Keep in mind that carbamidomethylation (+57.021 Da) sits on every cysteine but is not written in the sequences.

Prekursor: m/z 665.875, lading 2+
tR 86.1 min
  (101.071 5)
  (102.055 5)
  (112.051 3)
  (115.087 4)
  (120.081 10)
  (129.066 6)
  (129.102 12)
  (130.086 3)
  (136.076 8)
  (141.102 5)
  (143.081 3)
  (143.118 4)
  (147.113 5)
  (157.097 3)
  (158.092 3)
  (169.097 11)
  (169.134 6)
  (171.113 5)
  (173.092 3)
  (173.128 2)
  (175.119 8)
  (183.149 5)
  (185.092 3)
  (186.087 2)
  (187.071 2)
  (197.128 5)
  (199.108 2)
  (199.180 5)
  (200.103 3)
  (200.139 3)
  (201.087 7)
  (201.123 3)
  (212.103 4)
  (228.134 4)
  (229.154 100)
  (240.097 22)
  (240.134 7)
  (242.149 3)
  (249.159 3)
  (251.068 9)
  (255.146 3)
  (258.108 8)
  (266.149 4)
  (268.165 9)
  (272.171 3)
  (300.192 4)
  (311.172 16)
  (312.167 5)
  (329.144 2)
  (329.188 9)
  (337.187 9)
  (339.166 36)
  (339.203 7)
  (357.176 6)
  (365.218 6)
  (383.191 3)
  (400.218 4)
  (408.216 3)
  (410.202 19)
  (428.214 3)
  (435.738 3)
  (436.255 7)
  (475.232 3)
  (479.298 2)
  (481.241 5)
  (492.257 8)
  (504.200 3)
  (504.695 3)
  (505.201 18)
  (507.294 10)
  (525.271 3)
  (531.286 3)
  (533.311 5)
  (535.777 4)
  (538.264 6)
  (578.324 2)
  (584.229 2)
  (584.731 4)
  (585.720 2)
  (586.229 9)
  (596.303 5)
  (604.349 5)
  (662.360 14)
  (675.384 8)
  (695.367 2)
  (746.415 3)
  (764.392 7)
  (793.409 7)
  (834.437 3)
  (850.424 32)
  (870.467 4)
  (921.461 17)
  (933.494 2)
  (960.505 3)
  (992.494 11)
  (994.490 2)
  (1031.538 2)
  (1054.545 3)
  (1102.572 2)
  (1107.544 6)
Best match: AEGVAPAPAPVAAPL
ID confidence: 0.99
Modified residues: none | Molecular formula: C61H99N15O18 | Calculated monoisotopic mass: 1329.7293 Da | Share of listed intensity explained: 43% | Cleavages seen: 10 of 14 | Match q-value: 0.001 | Peptide ends: one end was not made by the enzyme | Order taken from the database: A1-E2, P8-A9, P10-V11, P14-L15
Assigned peaks: 102.055 (immonium E), 173.092 (a2), 201.087 (b2), 228.134 (internal GVA), 229.154 (y2), 240.097 (b3-H2O), 240.134 (internal APA), 242.149 (internal VAA), 258.108 (b3), 266.149 (internal PAP), 268.165 (internal VAP), 300.192 (y3), 337.187 (internal APAP), 339.166 (b4-H2O), 339.203 (internal VAPA), 357.176 (b4), 365.218 (internal PAPV), 400.218 (a5), 410.202 (b5-H2O), 428.214 (b5), 436.255 (internal PAPVA), 507.294 (internal PAPVAA), 525.271 (b6), 533.311 (internal PAPAPV), 596.303 (b7), 764.392 (b9), 960.505 (b11)

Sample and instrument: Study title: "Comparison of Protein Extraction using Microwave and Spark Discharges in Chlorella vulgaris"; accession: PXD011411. The sample is from Chlorella vulgaris. Peptides were produced with trypsin as the protease. MS2 spectra: HCD, acquired on Q Exactive.